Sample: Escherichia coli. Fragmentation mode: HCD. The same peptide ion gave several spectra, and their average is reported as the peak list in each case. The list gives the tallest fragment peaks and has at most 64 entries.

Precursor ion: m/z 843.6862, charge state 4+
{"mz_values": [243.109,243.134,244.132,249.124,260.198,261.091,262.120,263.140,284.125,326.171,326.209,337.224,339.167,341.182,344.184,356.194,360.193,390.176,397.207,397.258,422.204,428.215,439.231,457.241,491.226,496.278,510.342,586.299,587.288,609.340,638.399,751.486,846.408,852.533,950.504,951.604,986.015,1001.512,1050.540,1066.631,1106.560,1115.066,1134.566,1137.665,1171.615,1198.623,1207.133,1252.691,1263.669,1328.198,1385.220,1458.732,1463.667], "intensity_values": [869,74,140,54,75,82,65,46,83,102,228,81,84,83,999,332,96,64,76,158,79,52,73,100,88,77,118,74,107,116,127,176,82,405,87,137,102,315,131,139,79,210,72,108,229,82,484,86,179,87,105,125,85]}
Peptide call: NQLTFNQIALEEAGRYAAEDADVTLQLHLK
Certainty: 0.99
Molecular formula: C148H235N41O49 | Theoretical neutral mass: 3370.7157 Da | Protein match: DNA polymerase I (polA, P00582) | Location: 482-511 | Protein's organism: Escherichia coli
Ions assigned: 260.198: y2, 397.258: y3, 510.342: y4, 638.399: y5, 751.486: y6, 852.533: y7, 951.604: y8, 1066.631: y9, 1137.665: y10, 1252.691: y11, 950.504: y17^2, 986.015: y18^2, 1050.540: y19^2, 1115.066: y20^2, 1171.615: y21^2, 1207.133: y22^2, 1263.669: y23^2, 243.109: b2, 356.194: b3, 457.241: b4, 846.408: b7, 1106.560: y20-NH3^2, 1198.623: y22-NH3^2, 339.167: b3-NH3, 439.231: b4-H2O, 586.299: b5-H2O, 587.288: b5-NH3, 243.134: int LE, 249.124: int TF, 262.120: int FN, 390.176: int FNQ, 491.226: int TFNQ